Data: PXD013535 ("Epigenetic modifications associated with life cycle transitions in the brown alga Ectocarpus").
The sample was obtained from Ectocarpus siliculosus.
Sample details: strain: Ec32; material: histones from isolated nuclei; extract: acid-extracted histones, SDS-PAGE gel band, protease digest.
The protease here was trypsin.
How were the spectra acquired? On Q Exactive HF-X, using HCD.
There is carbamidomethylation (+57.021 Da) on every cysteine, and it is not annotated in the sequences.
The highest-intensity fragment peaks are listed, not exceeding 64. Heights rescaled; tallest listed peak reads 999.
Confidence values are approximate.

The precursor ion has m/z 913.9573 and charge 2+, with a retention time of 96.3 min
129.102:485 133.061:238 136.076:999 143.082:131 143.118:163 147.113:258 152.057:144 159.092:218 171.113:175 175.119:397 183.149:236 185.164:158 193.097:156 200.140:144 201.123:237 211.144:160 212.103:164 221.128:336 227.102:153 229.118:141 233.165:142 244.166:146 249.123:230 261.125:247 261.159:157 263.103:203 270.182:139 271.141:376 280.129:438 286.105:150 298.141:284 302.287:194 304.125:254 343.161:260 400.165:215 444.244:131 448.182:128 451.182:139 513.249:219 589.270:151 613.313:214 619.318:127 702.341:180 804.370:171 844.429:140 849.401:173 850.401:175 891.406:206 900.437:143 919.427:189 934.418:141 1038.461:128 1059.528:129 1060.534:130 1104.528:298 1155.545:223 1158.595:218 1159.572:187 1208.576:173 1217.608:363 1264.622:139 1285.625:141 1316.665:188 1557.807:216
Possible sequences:
  GVIGYTEEPLVSTDFIS [45%]
Fragment assignments: 129.102 -> a2, 136.076 -> imm. Y, 201.123 -> y2-H2O, 270.182 -> b3, 702.341 -> b7-H2O, 849.401 -> b8, 850.401 -> b8+i, 1059.528 -> b10, 1060.534 -> b10+i, 1158.595 -> b11